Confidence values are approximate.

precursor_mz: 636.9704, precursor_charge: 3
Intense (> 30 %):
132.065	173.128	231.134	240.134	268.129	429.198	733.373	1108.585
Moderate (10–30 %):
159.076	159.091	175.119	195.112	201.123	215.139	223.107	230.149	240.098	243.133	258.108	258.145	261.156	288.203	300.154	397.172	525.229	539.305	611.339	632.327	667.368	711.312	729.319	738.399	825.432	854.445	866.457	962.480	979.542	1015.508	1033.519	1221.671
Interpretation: E[Carbamidomethyl]VEQWFATQTEELNK
Confidence: 25%
Other contenders: [Carbamidomethyl]-EVEQWFATQTEELNK (5%)
Marked peaks (first sequence):
261.16,y2 +NK
632.33,y5 +EEL
733.37,y6 +T
962.48,y8 +TQ
1033.52,y9 +A
729.32,b5
1015.51,y9-18
268.13,b2-18
397.17,b3-18
525.23,b4-18
711.31,b5-18
159.08,a1
258.15,a2
159.09,immonium W

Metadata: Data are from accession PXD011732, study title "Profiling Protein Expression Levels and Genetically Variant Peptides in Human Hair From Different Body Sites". Source organism: Homo sapiens. Enzyme: trypsin. MS2 spectra: HCD, acquired on Q Exactive.